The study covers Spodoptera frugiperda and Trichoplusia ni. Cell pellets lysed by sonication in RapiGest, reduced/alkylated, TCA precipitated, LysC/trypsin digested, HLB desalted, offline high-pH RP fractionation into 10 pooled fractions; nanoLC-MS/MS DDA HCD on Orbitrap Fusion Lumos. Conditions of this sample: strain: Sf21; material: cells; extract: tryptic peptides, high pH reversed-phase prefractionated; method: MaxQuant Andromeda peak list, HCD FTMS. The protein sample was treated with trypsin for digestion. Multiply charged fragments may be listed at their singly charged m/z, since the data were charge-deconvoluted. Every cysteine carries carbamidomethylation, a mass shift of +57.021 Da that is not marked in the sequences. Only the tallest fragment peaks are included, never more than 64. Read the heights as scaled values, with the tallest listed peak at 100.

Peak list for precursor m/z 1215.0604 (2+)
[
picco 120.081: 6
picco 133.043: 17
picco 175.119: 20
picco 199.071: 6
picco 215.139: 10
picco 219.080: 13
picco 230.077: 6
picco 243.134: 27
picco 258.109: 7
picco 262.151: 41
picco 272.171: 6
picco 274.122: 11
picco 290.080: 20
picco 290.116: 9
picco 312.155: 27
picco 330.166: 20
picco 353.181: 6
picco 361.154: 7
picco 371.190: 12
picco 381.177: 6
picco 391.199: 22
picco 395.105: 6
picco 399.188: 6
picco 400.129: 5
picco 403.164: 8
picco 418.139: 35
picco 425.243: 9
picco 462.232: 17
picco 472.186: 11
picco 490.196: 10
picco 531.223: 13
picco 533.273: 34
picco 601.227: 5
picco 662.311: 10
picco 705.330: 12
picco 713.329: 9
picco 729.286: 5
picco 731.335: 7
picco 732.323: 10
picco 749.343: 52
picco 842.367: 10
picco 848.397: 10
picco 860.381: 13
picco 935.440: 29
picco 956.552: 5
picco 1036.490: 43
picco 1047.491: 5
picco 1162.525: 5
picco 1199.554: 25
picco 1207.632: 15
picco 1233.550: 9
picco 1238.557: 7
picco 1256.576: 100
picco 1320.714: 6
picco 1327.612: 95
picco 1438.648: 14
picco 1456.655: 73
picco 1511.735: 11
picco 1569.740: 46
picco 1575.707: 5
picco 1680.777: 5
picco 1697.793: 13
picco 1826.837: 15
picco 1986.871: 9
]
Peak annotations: 175.119 is y1 +R, 262.151 is y2 +S, 462.232 is y4 +AE, 533.273 is y5 +A, 662.311 is y6 +E, 749.343 is y7 +S, 935.440 is y9 +SV, 1036.490 is y10 +T, 1199.554 is y11 +Y, 1256.576 is y12 +G, 1327.612 is y13 +A, 1456.655 is y14 +E, 1569.740 is y15 +L, 1697.793 is y16 +Q, 1826.837 is y17 +E, 1986.871 is y18 +C, 243.134 is b2 +IE, 330.166 is b3 +S, 732.323 is b6 +LCE, 860.381 is b7 +Q, 1680.777 is b15, 731.335 is y7-H2O, 1238.557 is y12-H2O, 1438.648 is y14-H2O, 312.155 is b3-H2O, 425.243 is b4-H2O, 842.367 is b7-H2O, 215.139 is a2, 258.109 is internal EQ, 274.122 is internal LC, 290.080 is internal CE, 353.181 is internal EQL-H2O, 361.154 is internal SLC, 371.190 is internal EQL, 400.129 is internal CEQ-H2O, 403.164 is internal LCE, 418.139 is internal CEQ, 490.196 is internal ESLC, 531.223 is internal LCEQ, 133.043 is imm(C(cam))
ID: IESLCEQLEAGYTSVSEAAESR
Estimated probability: 0.99
PTMs: only the fixed ones; Chemical formula: C100H161N27O41S; Theoretical neutral mass: 2428.1064 Da; Precursor error: -0.1 ppm; Explained intensity: 82%; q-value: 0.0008; Source protein: Spectrin beta chain, non-erythrocytic 1 (LOC118278469, A0A9R0E5Y1); Species: Spodoptera frugiperda; Precursor neutral mass: 2428.106 Da; Order not fixed by the main ion series: I1-E2, S14-V15, A19-E20